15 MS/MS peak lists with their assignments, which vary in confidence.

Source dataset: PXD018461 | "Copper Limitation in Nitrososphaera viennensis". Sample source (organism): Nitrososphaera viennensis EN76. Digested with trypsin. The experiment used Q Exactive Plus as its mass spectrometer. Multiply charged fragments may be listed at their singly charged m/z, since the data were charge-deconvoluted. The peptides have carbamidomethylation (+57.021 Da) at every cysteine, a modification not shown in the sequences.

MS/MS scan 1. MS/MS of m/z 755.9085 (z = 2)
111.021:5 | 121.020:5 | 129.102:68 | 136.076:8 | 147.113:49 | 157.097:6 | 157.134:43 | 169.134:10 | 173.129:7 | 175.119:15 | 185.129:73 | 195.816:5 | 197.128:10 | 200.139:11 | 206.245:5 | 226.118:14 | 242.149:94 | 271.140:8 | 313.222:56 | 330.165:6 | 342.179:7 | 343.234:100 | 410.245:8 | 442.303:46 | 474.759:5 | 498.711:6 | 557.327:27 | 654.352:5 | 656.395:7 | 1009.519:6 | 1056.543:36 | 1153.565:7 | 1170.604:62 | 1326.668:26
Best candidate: IAGVNGDDLVDVPVK - 99%
Formula: C66H111N17O23 | Bonds covered: 9 of 14
Fragment annotation: y1 147.113 | y3 343.234 | y4 442.303 | y5 557.327 | y6 656.395 | y10 1056.543 | y11 1170.604 | y13 1326.668 | b2 185.129 | b3 242.149 | y1-H2O 129.102 | y11-NH3 1153.565 | a2 157.134 | internal GV 157.097 | internal VP-CO 169.134 | internal VP 197.128 | internal GVN 271.140 | internal AGVN 342.179

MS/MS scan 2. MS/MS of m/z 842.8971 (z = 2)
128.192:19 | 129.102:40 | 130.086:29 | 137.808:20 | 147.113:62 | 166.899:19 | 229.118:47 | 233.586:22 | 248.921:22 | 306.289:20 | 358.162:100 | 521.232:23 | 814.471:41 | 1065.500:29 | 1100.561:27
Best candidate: LDEYVTM[+15.9949]HEAFSVK - 90%
Formula: C75H113N17O25S | Bonds covered: 5 of 13
Fragment annotation: y1 147.113 | y9 1065.500 | b2 229.118 | b3 358.162 | b4 521.232 | y1-H2O 129.102 | y1-NH3 130.086

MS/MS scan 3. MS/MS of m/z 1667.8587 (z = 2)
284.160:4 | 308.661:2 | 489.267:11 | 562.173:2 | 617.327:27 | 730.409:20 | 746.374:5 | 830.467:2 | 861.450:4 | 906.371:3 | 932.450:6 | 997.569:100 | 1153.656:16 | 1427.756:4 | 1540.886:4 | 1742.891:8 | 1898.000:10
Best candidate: MVIPVSAYLDGQYGVSDLCIGVPAVIGAGGVEK - 60%
Fragment annotation: y5 489.267 | y7 617.327 | y8 730.409 | y11 997.569 | y13 1153.656 | y20 1898.000 | b8 861.450 | internal PVS 284.160

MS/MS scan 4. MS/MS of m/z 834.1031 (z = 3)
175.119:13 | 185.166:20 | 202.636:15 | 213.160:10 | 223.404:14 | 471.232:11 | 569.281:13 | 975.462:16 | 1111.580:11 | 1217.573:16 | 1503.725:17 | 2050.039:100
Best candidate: IVTHGFSATQLKLEYKDGAHER - 90%
Formula: C111H174N32O34 | Bonds covered: 5 of 21
Fragment annotation: y1 175.119 | y5 569.281 | y8 975.462 | y18 2050.039 | b2 213.160 | a2 185.166

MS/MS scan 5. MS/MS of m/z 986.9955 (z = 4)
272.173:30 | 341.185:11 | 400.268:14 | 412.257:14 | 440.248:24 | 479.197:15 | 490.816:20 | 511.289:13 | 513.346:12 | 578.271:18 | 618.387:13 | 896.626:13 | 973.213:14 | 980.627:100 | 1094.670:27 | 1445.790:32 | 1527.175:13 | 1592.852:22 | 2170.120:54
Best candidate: SPVGVAAGFDKNCDMLLPMSYVFGYMNPGSILLKPR - 90%
Formula: C178H278N44O49S4 | Bonds covered: 11 of 35
Fragment annotation: y2 272.173 | y3 400.268 | y4 513.346 | y9 980.627 | y9²⁺ 490.816 | y10 1094.670 | y13 1445.790 | y14 1592.852 | y19 2170.120 | b4 341.185 | b5 440.248 | b6 511.289 | a5 412.257 | internal PMSY 479.197

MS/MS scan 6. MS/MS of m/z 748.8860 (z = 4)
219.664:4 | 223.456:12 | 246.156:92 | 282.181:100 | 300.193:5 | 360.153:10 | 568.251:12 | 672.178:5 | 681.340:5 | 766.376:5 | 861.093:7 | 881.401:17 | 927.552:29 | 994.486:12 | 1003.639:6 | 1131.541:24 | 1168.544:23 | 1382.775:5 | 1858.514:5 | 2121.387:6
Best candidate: VTVLPFDAHLMIENPLAHIDEYIDAR - 60%
Fragment annotation: y2 246.156 | y6 766.376 | y7 881.401 | y8 994.486 | y9 1131.541 | b3 300.193 | b3-H2O 282.181 | internal PFD 360.153 | internal PFDAH 568.251 | internal PFDAHL 681.340

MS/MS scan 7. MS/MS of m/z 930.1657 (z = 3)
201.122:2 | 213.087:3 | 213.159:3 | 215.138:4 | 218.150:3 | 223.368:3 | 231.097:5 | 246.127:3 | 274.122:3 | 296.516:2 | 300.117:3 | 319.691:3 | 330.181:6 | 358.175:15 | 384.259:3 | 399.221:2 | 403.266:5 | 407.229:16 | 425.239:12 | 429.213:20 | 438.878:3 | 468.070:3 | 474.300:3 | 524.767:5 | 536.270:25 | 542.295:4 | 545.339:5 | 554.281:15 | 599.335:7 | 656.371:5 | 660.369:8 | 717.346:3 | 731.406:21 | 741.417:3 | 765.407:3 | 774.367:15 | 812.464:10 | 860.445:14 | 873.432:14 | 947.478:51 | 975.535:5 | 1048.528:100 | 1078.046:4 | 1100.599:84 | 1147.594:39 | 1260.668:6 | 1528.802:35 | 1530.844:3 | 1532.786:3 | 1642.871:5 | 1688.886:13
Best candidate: [-17.0265]-QVLTEYGVKVPPYALVTSEADAAGKAK - 99%
Formula: C127H202N30O40 | Bonds covered: 18 of 26
Fragment annotation: y2 218.150 | y4 403.266 | y5 474.300 | y6 545.339 | y7 660.369 | y8 731.406 | y9 860.445 | y10 947.478 | y11 1048.528 | y11²⁺ 524.767 | y12 1147.594 | y13 1260.668 | y17 1688.886 | b4 425.239 | b5 554.281 | b6 717.346 | b7 774.367 | b8 873.432 | b10 1100.599 | b11²⁺ 599.335 | b14 1528.802 | y2-NH3 201.122 | b4-H2O 407.229 | b5-H2O 536.270 | b10-NH3²⁺ 542.295 | internal TE-H2O 213.087 | internal VL 213.159 | internal LT 215.138 | internal TE 231.097 | internal PPY 358.175 | internal GVKV 384.259 | internal PPYA 429.213

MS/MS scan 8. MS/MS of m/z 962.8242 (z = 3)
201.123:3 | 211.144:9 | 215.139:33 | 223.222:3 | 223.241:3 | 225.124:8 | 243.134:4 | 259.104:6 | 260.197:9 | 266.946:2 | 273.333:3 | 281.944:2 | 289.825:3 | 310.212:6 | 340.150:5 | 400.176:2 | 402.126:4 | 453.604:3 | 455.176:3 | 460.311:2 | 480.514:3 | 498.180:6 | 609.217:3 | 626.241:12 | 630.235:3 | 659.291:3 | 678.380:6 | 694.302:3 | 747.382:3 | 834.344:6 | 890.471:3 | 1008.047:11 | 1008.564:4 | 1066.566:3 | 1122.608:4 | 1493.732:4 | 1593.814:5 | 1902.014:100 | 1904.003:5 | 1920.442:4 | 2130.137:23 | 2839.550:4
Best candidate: EIDDNGLDIPLVVTNMTRPDSMTVIK - 90%
Formula: C123H208N32O43S2 | Bonds covered: 9 of 25
Fragment annotation: y2 260.197 | y4 460.311 | y6 678.380 | y8 890.471 | y13 1493.732 | y13²⁺ 747.382 | y17 1902.014 | y18²⁺ 1008.047 | y19 2130.137 | b2 243.134 | b2-H2O 225.124 | b3-H2O 340.150 | b4-H2O 455.176 | b6-H2O 626.241 | a2 215.139 | internal VT 201.123 | internal IP 211.144 | internal PLV 310.212 | internal DDNG 402.126

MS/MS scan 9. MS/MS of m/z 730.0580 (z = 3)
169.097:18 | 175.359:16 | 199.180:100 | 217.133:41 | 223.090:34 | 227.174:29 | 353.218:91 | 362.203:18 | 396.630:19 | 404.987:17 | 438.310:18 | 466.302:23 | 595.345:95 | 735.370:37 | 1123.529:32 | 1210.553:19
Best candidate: LLPAIALEPFSSDVEMLTNK - 60%
Fragment annotation: y3 362.203 | y6 735.370 | y10 1123.529 | b2 227.174 | a2 199.180 | internal PAIA 353.218 | internal PAIAL 466.302 | internal PAIALE 595.345

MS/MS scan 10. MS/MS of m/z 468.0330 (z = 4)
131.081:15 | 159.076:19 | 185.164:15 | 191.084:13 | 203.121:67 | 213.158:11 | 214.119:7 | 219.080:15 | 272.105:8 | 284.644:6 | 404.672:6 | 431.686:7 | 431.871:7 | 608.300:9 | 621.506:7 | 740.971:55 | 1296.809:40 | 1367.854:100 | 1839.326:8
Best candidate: ASMVLAVNRVVEAIKIR - 90%
Formula: C82H149N25O22S | Bonds covered: 4 of 16
Fragment annotation: y11 1296.809 | y12 1367.854 | y13²⁺ 740.971 | b2 159.076 | b3-H2O 272.105 | a2 131.081 | internal VL-CO 185.164 | internal SM-CO 191.084 | internal VL 213.158 | internal VN 214.119 | internal SM 219.080

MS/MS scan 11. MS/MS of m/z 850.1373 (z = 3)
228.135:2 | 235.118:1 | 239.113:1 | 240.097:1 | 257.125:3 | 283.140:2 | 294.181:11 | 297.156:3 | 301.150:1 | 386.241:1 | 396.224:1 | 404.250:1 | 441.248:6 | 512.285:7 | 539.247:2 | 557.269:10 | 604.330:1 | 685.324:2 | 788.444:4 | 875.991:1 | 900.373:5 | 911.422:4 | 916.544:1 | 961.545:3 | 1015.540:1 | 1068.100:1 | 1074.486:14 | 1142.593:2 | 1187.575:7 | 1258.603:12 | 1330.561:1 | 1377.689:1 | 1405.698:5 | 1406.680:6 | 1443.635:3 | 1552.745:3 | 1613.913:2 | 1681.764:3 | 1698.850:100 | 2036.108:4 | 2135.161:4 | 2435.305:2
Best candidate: IGGSVVDGLHPSTLADIKAIAEKEK - 90%
Formula: C112H190N30O37 | Bonds covered: 10 of 24
Fragment annotation: y3 404.250 | y5 604.330 | y7 788.444 | y8 916.544 | y15 1613.913 | y16²⁺ 875.991 | y19 2036.108 | y20 2135.161 | y20²⁺ 1068.100 | y24 2435.305 | b3 228.135 | y3-H2O 386.241 | b4-H2O 297.156 | b5-H2O 396.224

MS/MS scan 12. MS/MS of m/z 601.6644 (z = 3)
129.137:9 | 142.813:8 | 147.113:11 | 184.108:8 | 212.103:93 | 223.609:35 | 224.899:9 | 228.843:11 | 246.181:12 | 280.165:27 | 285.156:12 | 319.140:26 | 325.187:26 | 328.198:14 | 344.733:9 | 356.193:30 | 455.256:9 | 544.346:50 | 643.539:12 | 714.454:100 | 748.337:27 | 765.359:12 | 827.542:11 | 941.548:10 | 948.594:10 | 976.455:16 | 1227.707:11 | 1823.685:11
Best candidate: FGNIDAFPNLLGGGLAVK - 90%
Formula: C84H131N21O23 | Bonds covered: 7 of 17
Fragment annotation: y1 147.113 | y2 246.181 | y6 544.346 | y8 714.454 | y9 827.542 | b3 319.140 | b7 765.359 | b9 976.455 | b7-NH3 748.337 | internal PN-CO 184.108 | internal PN 212.103 | internal GNI 285.156 | internal PNL 325.187

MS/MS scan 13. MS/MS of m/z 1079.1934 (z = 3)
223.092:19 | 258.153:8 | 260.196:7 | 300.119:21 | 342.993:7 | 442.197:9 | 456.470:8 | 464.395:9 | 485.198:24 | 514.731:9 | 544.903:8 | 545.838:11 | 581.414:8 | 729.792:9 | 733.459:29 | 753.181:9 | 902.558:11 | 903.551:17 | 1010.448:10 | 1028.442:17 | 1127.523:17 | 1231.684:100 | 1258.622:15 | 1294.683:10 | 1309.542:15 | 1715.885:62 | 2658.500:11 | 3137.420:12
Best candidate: SPQESSVETTVLMMPSDANPMGNVFGGVILK - 60%
Fragment annotation: y2 260.196 | y7 733.459 | y12 1231.684 | y17 1715.885 | b4 442.197 | b12 1258.622 | b10-H2O 1028.442 | b11-H2O 1127.523 | internal PSD 300.119 | internal PSDAN 485.198

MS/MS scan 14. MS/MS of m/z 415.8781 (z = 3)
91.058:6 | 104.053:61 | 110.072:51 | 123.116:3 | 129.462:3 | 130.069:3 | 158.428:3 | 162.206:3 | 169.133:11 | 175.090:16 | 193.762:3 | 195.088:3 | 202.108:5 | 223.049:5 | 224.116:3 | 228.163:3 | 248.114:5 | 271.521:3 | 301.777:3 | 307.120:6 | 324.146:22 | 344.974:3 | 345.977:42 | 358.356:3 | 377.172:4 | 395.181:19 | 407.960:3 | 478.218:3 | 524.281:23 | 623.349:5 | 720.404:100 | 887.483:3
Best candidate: MAWHPVTFTR - 90%
Formula: C58H84N16O13S | Bonds covered: 3 of 9
Fragment annotation: y4 524.281 | y5 623.349 | y6 720.404 | a2 175.090 | internal WH 324.146 | internal AWH 395.181 | immonium M 104.053 | immonium H 110.072

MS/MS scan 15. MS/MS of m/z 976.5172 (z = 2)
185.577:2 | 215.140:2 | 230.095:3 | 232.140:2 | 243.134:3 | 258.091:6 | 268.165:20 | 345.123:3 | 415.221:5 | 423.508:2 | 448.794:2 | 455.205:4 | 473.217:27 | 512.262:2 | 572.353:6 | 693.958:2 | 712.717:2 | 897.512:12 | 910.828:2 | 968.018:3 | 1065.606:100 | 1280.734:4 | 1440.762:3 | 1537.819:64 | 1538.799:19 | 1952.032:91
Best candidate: ATIEPCSKPAPVELLNGR - 90%
Formula: C84H142N24O27S | Bonds covered: 7 of 17
Fragment annotation: y2 232.140 | y5 572.353 | y8 897.512 | y10 1065.606 | y12 1280.734 | y13 1440.762 | y14 1537.819 | b4 415.221 | b3-H2O 268.165 | parent 1952.032 | internal TI 215.140 | internal PC-CO 230.095 | internal IE 243.134 | internal PC 258.091 | internal PCS 345.123 | internal PCSK 473.217